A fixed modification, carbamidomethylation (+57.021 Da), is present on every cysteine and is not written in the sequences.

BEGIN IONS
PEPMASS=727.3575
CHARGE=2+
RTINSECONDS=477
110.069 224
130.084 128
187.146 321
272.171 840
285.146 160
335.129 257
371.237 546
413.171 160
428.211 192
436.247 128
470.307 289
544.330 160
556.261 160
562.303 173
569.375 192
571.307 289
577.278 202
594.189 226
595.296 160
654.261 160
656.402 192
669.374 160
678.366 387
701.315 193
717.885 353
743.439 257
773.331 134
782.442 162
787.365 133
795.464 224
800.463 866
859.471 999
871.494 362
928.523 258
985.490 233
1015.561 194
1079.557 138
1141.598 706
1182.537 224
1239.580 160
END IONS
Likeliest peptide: TLGS[+79.9663]SGAGSSVVVPR, probability 95%
Modifications: phosphorylation on S4
Calculated monoisotopic mass: 1452.6974 Da
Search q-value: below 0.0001
Measured neutral mass: 1452.700 Da
Stretches of unproven order: T1-L2, G3-S4, P14-R15
Annotation:
187.146 → a2
272.171 → y2
371.237 → y3
428.211 → b5-H3PO4
436.247 → y9++
470.307 → y4
569.375 → y5
571.307 → y13-H3PO4++
654.261 → b7
656.402 → y6
678.366 → parent-H3PO4++
743.439 → y7
782.442 → y8-H2O
787.365 → b10-H3PO4
800.463 → y8
871.494 → y9
928.523 → y10
985.490 → b12-H3PO4
1015.561 → y11
1141.598 → y13-H3PO4
1182.537 → b13
1239.580 → y13

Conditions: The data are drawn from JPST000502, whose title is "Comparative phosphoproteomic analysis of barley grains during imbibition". Digestion of the proteins employed trypsin. Data acquired on TripleTOF 5600.